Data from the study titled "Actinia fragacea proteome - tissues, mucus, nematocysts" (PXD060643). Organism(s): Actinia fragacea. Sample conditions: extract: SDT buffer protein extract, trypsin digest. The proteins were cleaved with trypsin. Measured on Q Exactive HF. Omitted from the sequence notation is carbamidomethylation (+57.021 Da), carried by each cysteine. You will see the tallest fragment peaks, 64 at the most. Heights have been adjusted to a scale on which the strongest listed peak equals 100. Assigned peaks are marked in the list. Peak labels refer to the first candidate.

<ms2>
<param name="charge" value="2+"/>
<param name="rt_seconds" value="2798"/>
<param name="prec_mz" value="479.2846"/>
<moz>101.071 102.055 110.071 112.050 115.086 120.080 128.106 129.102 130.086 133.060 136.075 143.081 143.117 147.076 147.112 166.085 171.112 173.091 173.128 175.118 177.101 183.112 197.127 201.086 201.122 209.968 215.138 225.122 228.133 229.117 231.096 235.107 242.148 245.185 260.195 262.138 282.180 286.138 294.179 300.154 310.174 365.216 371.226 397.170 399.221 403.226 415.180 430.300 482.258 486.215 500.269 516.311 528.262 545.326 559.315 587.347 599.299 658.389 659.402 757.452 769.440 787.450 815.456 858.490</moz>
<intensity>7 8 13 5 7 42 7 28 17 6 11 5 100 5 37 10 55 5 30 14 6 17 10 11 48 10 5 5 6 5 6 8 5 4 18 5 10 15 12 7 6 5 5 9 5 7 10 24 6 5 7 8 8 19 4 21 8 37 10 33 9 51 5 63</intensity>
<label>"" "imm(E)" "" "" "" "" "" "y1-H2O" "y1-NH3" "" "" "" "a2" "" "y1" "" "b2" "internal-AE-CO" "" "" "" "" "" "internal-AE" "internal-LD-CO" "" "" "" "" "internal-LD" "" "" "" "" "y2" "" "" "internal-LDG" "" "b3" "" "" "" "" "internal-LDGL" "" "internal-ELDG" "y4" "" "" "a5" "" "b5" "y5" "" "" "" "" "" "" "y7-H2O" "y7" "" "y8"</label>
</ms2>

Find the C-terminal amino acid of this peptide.
Lysine, written K.

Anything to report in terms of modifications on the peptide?
No modifications to list.

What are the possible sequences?
VAELDGLLK - 0.99

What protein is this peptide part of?
Proteasome activator complex subunit 3-like (LOC116301822, A0A6P8IJ42, Actinia tenebrosa), residues 29 to 37.

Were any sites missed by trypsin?
No, none.